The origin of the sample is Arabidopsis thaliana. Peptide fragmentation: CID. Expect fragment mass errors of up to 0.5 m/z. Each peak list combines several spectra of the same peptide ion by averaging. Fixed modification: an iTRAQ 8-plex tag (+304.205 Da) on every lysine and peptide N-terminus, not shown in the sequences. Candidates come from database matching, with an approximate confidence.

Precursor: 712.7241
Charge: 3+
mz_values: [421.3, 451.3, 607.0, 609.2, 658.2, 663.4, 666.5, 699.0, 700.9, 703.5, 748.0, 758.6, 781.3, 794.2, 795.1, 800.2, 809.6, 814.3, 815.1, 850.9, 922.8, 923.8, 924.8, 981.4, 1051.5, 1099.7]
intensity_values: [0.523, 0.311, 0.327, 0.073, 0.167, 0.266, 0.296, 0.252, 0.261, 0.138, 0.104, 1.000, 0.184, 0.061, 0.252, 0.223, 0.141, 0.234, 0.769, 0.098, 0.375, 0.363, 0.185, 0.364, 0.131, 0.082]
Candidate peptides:
1) WGVPNNIDMIALSFVR (prob. 60%)
Fragment annotation:
421.3: y3
1051.5: y9
795.1: y14²⁺
666.5: b9²⁺
758.6: b11²⁺
815.1: b12²⁺
981.4: b15²⁺
922.8: b14-H2O²⁺